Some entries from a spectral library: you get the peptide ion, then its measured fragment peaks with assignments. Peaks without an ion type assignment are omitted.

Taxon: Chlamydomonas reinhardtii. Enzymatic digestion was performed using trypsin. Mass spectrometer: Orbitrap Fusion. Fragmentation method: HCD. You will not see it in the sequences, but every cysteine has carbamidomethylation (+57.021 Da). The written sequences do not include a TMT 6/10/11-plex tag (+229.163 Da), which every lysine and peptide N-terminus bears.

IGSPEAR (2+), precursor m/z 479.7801
713.405;100 <b5>, 246.156;98 <y2>, 487.309;48 <b3>, 175.119;38 <y1>, 616.306;37 <y6>,
230.171;36 <whole tag>, 685.410;33 <a5>, 784.438;18 <b6>, 343.254;17 <b1>, 315.259;15 <a1>,
229.130;12 <y2-17>, 158.093;11 <y1-17>, 455.226;10 <y4-17>, 400.276;9 <b2>, 756.448;8 <a6>,
459.319;7 <a3>, 472.254;6 <y4>, 469.299;6 <b3-18>, 470.779;6 <precursor-18(2+)>, 227.103;4 <internal PE>,
112.087;4 <Imm-R-17>, 559.285;3 <y5>, 298.142;2 <internal PEA>, 599.278;2 <y6-17>, 695.389;2 <b5-18>,
199.108;1 <internal PE-28>
ID confidence: high

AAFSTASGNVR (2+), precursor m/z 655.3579
230.170;100 <whole tag>, 1009.509;84 <y10>, 1036.528;66 <b9>, 646.354;57 <precursor-18(2+)>, 175.119;56 <y1>,
372.245;46 <b2>, 938.471;46 <y9>, 301.207;44 <b1>, 791.402;42 <y8>, 778.432;39 <b6>,
519.313;25 <b3>, 273.212;23 <a1>, 922.487;22 <b8>, 704.372;19 <y7>, 904.471;18 <b8-18>,
606.347;17 <b4>, 344.249;11 <a2>, 274.186;10 <y2>, 158.092;10 <y1-17>, 991.496;9 <y10-18>,
371.202;8 <y3-17>, 603.319;8 <y6>
ID confidence: high

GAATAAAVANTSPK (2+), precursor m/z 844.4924
473.329;100 <y2>, 743.424;66 <b7>, 230.170;59 <whole tag>, 836.487;39 <precursor-17(2+) M+1>, 842.495;32 <b8>,
835.986;31 <precursor-17(2+)>, 672.387;30 <b6>, 601.356;30 <b5>, 560.362;23 <y3>, 530.312;22 <b4>,
429.267;22 <b3>, 358.231;19 <b2>, 945.557;18 <y7>, 914.528;17 <b9 M+1>, 913.531;16 <b9>,
661.409;16 <y4>, 376.277;14 <y1>, 1087.633;13 <y9>, 775.451;12 <y5>, 330.235;12 <a2>,
1027.571;11 <b10>, 1215.640;11 <b12>, 287.191;10 <b1>, 1016.608;10 <y8>, 1128.632;10 <b11>,
1158.672;9 <y10>, 644.393;9 <y4-17>, 1259.724;8 <y11>
ID confidence: high

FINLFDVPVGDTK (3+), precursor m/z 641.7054
979.546;100 <b6>, 845.493;59 <y6>, 649.372;55 <y4>, 717.453;31 <b4>, 604.367;25 <b3>,
423.250;24 <y6(2+)>, 477.324;20 <y2>, 169.134;20 <internal VP-28>, 1078.609;19 <b7>, 748.441;18 <y5>,
120.081;18 <Imm-F>, 376.280;10 <y1>, 864.518;8 <b5>, 230.170;8 <whole tag>, 263.102;8 <internal FD>,
197.128;7 <internal VP>, 490.326;6 <b2>, 592.351;5 <y3>, 369.175;4 <internal PVGD>, 377.237;4 <b1>,
631.362;3 <y4-18>, 689.451;3 <a4>, 827.480;3 <y6-18>
ID confidence: high

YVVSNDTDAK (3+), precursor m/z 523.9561
376.276;100 <y1>, 447.313;99 <y2>, 562.341;87 <y3>, 591.372;87 <b3>, 492.303;83 <b2>,
907.474;41 <b6>, 230.170;41 <whole tag>, 678.403;40 <b4>, 663.389;22 <y4>, 393.235;18 <b1>,
792.444;18 <b5>, 660.392;16 <b4-18>, 202.082;12 <internal SN>, 544.333;9 <y3-18>, 464.307;8 <a2>,
317.108;8 <internal SND>, 778.415;8 <y5>, 760.403;8 <y5-18>, 217.081;8 <internal DT>, 230.076;7 <internal ND>,
774.438;7 <b5-18>, 189.086;6 <internal DT-28>, 184.070;5 <internal SN-18>
ID confidence: high